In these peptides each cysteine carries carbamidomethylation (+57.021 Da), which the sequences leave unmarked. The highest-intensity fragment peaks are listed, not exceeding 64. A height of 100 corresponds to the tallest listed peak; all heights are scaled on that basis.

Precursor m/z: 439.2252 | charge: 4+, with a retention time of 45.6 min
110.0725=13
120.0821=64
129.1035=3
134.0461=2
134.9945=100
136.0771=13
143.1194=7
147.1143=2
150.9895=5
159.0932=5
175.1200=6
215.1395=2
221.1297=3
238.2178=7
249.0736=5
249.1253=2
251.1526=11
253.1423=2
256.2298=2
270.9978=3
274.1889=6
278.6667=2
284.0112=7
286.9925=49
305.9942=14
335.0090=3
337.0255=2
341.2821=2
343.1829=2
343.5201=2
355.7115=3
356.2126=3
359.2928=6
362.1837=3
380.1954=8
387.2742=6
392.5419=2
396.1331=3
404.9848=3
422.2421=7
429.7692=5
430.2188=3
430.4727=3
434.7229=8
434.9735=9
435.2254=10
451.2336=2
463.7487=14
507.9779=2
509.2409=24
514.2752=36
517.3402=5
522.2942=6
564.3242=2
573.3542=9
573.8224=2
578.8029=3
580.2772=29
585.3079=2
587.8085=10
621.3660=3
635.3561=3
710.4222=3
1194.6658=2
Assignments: Imm-H = 110.0725 | Imm-F = 120.0821 | Imm-W = 159.0932 | y1 = 175.1200 | int(FT-CO) = 221.1297 | int(FT) = 249.1253 | b2 = 251.1526 | y2 = 274.1889 | y4-NH3 2+ = 278.6667 | y8 3+ = 343.1829 | y8 3+ isotope = 343.5201 | y5 2+ = 355.7115 | b3-H2O = 362.1837 | b3 = 380.1954 | y3 = 387.2742 | prec-H2O 4+ = 434.7229 | prec-NH3 4+ = 434.9735 | prec-NH3 4+ isotope = 435.2254 | y7 2+ = 463.7487 | b4 = 509.2409 | y8 2+ = 514.2752 | y4 = 573.3542 | y9-H2O 2+ = 578.8029 | b5 = 580.2772 | y9 2+ = 587.8085 | y5 = 710.4222
Best candidate: HLEEAFTSEHWLVR
Confidence: 99%
Mods: none
Theoretical neutral mass: 1752.8584 Da
Error: +7.6 ppm
Explained intensity: 50%
Backbone bonds with an ion: 11 of 13
Organism: Homo sapiens
Observed mass: 1752.872 Da

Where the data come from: organism=Homo sapiens. Proteolysis: trypsin. The method of fragmentation was HCD.